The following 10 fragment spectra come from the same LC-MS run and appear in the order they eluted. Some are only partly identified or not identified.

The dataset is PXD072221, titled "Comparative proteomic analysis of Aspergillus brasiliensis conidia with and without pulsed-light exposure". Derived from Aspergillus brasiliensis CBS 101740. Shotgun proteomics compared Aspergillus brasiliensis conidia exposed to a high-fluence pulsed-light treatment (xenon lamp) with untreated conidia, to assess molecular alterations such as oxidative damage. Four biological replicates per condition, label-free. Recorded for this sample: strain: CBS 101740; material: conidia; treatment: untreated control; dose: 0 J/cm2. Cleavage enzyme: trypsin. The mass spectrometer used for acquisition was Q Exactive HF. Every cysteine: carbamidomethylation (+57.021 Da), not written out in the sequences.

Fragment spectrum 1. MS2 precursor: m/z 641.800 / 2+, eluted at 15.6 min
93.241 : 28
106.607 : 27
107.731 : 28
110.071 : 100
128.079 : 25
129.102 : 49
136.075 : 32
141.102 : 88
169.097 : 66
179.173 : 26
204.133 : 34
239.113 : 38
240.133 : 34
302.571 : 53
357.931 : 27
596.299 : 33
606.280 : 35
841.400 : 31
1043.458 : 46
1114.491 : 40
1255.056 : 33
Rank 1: APASDSASASSFGK - 0.90
Molecular formula: C53H83N15O22; Monoisotopic mass: 1281.5837 Da; Backbone bonds with an ion: 6 of 13
Annotated peaks: 129.10 y1-H2O, 141.10 a2, 169.10 b2, 204.13 y2, 240.13 b3, 596.30 y6, 606.28 y13++, 841.40 y9, 1043.46 y11, 1114.49 y12

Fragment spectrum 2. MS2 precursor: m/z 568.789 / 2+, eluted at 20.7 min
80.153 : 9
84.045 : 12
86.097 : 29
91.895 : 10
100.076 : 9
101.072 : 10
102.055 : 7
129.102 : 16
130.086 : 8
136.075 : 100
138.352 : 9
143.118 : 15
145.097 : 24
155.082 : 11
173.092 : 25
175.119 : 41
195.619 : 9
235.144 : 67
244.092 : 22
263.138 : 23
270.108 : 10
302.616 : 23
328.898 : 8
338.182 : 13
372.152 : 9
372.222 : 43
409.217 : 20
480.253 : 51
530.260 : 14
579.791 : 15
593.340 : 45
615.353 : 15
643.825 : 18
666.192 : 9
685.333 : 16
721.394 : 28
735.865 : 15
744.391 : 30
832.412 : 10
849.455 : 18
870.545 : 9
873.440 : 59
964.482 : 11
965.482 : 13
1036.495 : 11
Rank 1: ATDQQIAAYR - 0.99
Molecular formula: C48H77N15O17; Monoisotopic mass: 1135.5622 Da; Backbone bonds with an ion: 8 of 9
Annotated peaks: 84.05 imm. Q-NH3, 86.10 imm. L/I, 101.07 imm. Q, 136.08 imm. Y, 145.10 a2, 155.08 b2-H2O, 173.09 b2, 175.12 y1, 244.09 internal DQ, 270.11 b3-H2O, 338.18 y2, 372.15 internal DQQ, 409.22 y3, 480.25 y4, 593.34 y5, 721.39 y6, 849.46 y7, 964.48 y8, 965.48 y8 isotope

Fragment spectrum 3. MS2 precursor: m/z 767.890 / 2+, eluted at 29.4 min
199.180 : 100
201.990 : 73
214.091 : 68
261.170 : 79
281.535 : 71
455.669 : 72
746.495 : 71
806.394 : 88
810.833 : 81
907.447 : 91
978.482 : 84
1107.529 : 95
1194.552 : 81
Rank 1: LLNSEATINSSTER - 0.90
Molecular formula: C62H107N19O26; Monoisotopic mass: 1533.7635 Da; Backbone bonds with an ion: 5 of 13
Annotated peaks: 199.18 a2, 806.39 y7, 907.45 y8, 978.48 y9, 1107.53 y10, 1194.55 y11

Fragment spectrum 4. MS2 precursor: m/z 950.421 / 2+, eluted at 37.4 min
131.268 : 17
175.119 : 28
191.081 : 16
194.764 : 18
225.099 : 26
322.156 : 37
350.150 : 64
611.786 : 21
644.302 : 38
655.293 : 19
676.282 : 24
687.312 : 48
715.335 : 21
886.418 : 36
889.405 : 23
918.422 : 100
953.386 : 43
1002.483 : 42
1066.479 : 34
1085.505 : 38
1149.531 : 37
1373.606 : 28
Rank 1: YWLSHM[Oxidation]LSSPM[Oxidation]ASSDR - 0.90
Molecular formula: C81H122N22O27S2; Monoisotopic mass: 1898.8291 Da; Backbone bonds with an ion: 5 of 15
Annotated peaks: 175.12 y1, 322.16 a2, 350.15 b2, 687.31 b5, 715.34 y7-CH4SO, 918.42 precursor-CH4SO++, 953.39 y9, 1002.48 y10-CH4SO, 1066.48 y10, 1373.61 y13-CH4SO

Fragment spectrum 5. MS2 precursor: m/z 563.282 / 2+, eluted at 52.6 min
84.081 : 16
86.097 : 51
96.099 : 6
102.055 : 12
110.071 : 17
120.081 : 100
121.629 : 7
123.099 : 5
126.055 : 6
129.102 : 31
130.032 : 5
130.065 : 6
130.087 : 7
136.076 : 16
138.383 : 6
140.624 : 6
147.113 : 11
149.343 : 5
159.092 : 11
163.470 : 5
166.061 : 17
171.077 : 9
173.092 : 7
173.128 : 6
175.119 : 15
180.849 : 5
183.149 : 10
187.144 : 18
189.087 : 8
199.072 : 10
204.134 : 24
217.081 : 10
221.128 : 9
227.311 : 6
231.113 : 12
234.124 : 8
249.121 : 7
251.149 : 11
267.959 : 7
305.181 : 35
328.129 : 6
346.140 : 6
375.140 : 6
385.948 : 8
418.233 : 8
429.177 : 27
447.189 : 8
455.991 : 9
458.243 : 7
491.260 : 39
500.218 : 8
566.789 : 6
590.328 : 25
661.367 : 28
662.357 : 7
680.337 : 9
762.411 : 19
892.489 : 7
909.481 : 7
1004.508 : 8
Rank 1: ESFTAVWTGK - 0.99
Molecular formula: C52H76N12O16; Monoisotopic mass: 1124.5502 Da; Backbone bonds with an ion: 8 of 9
Annotated peaks: 84.08 imm. K-NH3, 102.06 a1, 120.08 imm. F, 129.10 y1-H2O, 130.09 y1-NH3, 147.11 y1, 159.09 imm. W, 173.09 internal TA, 189.09 a2, 199.07 b2-H2O, 204.13 y2, 217.08 b2, 221.13 internal FT-CO, 231.11 internal FT-H2O, 249.12 internal FT, 305.18 y3, 346.14 b3-H2O, 447.19 b4-H2O, 491.26 y4, 590.33 y5, 661.37 y6, 762.41 y7, 909.48 y8

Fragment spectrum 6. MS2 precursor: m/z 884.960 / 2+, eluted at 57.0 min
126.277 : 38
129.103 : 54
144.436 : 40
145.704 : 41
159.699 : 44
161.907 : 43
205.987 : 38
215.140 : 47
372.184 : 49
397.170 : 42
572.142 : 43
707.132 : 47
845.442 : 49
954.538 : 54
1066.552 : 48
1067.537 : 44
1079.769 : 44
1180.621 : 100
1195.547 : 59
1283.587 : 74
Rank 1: FLDNVIQHVVHYER - 0.60
Annotated peaks: 1066.55 b9, 1067.54 y8, 1180.62 y9

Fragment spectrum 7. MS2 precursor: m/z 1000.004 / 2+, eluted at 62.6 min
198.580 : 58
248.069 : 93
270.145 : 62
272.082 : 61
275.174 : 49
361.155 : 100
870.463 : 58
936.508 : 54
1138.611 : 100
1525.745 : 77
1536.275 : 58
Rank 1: SCLLGCGITTGYGAAVVTAK - 0.90
Molecular formula: C85H143N23O28S2; Monoisotopic mass: 1997.9914 Da; Backbone bonds with an ion: 5 of 19
Annotated peaks: 248.07 b2, 361.16 b3, 936.51 y10, 1138.61 y12, 1525.75 y16

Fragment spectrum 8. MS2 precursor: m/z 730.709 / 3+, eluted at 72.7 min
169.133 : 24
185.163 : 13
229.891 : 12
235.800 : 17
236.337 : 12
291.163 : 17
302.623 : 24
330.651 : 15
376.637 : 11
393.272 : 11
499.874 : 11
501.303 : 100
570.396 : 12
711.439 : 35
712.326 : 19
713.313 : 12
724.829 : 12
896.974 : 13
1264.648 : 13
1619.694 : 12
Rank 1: NGTSIEQPVYFENPIPLSGK - 0.60
Annotated peaks: 291.16 y3, 501.30 y5, 711.44 y7, 712.33 b7-H2O, 713.31 b7-NH3, 1264.65 y11

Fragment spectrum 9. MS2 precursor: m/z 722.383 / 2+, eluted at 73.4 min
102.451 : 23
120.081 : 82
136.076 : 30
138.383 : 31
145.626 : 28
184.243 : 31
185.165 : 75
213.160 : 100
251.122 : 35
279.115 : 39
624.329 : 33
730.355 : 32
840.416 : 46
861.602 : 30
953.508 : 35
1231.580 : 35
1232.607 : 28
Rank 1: LVMFLTDNYSIK - 0.90
Molecular formula: C67H106N14O19S; Monoisotopic mass: 1442.7479 Da; Backbone bonds with an ion: 4 of 11
Annotated peaks: 120.08 imm. F, 136.08 imm. Y, 185.17 a2, 213.16 b2, 251.12 internal MF-CO, 279.12 internal MF, 624.33 y5, 840.42 y7, 953.51 y8, 1231.58 y10

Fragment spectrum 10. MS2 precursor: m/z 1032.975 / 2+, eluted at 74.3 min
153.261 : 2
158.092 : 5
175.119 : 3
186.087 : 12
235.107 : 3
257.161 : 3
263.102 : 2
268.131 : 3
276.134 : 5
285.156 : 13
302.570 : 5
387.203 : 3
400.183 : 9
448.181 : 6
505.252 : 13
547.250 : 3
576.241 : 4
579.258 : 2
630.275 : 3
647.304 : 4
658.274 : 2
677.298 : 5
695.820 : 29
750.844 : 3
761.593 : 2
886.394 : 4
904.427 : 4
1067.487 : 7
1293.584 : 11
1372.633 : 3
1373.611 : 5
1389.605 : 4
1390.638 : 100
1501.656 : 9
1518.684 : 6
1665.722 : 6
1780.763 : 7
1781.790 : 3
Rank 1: NAVDFQPPEYNIGDWSGR - 0.99
Molecular formula: C92H129N25O30; Monoisotopic mass: 2063.9337 Da; Backbone bonds with an ion: 11 of 17
Annotated peaks: 158.09 a2, 175.12 y1, 186.09 b2, 235.11 internal DF-CO, 257.16 a3, 263.10 internal DF, 268.13 b3-NH3, 276.13 internal FQ, 285.16 b3, 400.18 b4, 505.25 y4, 547.25 b5, 677.30 y6, 695.82 y12++, 750.84 y13-H2O++, 904.43 y8, 1067.49 y9, 1293.58 y11, 1372.63 y12-H2O, 1373.61 y12-NH3, 1390.64 y12, 1501.66 y13-NH3, 1518.68 y13